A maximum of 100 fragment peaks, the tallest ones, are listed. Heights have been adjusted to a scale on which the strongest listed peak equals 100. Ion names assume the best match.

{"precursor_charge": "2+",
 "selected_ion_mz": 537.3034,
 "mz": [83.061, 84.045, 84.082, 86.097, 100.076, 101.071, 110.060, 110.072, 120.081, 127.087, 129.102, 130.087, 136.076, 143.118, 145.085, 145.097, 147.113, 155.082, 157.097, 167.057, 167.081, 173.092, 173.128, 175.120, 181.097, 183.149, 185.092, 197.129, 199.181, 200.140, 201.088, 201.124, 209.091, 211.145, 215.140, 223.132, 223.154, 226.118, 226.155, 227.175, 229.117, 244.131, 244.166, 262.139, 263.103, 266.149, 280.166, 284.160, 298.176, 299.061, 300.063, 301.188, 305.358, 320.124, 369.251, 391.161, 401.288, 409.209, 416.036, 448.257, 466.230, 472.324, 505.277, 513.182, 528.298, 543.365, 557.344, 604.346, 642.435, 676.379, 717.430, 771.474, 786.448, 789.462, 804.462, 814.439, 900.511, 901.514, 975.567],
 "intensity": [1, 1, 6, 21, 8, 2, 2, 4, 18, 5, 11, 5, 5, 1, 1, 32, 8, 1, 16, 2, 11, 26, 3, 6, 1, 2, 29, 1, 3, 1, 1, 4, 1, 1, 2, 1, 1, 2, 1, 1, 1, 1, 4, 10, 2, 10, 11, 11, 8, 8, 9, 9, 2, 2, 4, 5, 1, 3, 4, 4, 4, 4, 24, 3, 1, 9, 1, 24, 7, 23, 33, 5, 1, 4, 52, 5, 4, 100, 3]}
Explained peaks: 147.11 = y1, 244.17 = y2, 301.19 = y3, 448.26 = y4, 505.28 = y5, 604.35 = y6, 717.43 = y7, 804.46 = y8, 901.51 = y9, 173.09 = b2, 129.10 = y1-18, 130.09 = y1-17, 226.16 = y2-18, 284.16 = y3-17, 786.45 = y8-18, 155.08 = b2-18, 145.10 = a2, 528.30 = prec-18^2, 157.10 = internal VG, 167.08 = internal PS-18, 173.13 = internal SL-28, 185.09 = internal PS, 201.12 = internal SL, 280.17 = internal PSL-18, 298.18 = internal PSL, 84.08 = immonium K-17, 86.10 = immonium L/I, 120.08 = immonium F
Best hit: ATPSLVGFGPK
Est. probability: 0.99
Close rivals: nothing close
PTMs: none
Intensity explained: 71%
Bonds covered: 9 of 10
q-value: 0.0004
Protein match: Heat shock protein Hsp88 (BJF96_g2480, A0A2J8CB36)
Residues: 34-44
Organism: Verticillium dahliae
Precursor neutral mass: 1072.592 Da
Order not shown by the fragments: A1-T2

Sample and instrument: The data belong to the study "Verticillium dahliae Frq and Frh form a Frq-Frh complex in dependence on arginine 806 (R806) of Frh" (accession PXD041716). Organism: Verticillium dahliae JR2. Sample details: strain: JR2; material: mycelium; medium: simulated xylem medium; time: 2 days; extract: GFP pull-down eluate. Cleaved with trypsin. Instrument of acquisition: Q Exactive HF. Fragments with a clear isotope pattern were recalculated as singly charged ions.